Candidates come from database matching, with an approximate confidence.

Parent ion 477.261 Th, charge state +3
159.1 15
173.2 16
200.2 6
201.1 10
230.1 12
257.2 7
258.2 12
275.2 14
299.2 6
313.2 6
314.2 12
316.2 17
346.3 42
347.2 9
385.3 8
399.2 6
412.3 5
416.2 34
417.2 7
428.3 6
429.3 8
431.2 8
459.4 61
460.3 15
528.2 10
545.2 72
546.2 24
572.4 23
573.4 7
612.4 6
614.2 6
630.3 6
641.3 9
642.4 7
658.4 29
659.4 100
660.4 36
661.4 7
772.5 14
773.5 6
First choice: NDWEIISLIAQK
How sure: 99%
Also possible: n/a
PTMs: none
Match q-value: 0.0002
Stretches of unproven order: N1-D2, Q11-K12
Matched peaks: 159.1 [immonium W], 230.1 [b2], 257.2 [y2-H2O], 258.2 [y2-NH3], 275.2 [y2], 346.3 [y3], 399.2 [b3-NH3], 416.2 [b3], 417.2 [b3 isotope], 459.4 [y4], 460.3 [y4 isotope], 528.2 [b4-NH3], 545.2 [b4], 546.2 [b4 isotope], 572.4 [y5], 573.4 [y5 isotope], 630.3 [a5], 641.3 [b5-NH3], 658.4 [b5], 659.4 [y6], 660.4 [y6 isotope], 772.5 [y7], 773.5 [y7 isotope]

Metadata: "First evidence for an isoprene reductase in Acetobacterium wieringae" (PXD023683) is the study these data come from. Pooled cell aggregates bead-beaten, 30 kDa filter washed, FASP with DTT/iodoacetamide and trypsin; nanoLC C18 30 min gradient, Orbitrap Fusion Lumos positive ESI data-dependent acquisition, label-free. Sample conditions: organism: enrichment culture (Acetobacterium wieringae and Comamonas sp.); material: cells; medium: H2/bicarbonate minimal medium; treatment: no isoprene; time: 10 days. The peptides come from proteins digested with trypsin. The measurements used Orbitrap Fusion Lumos as the mass spectrometer and HCD for fragmentation. Fragment m/z values are accurate only to about 0.5.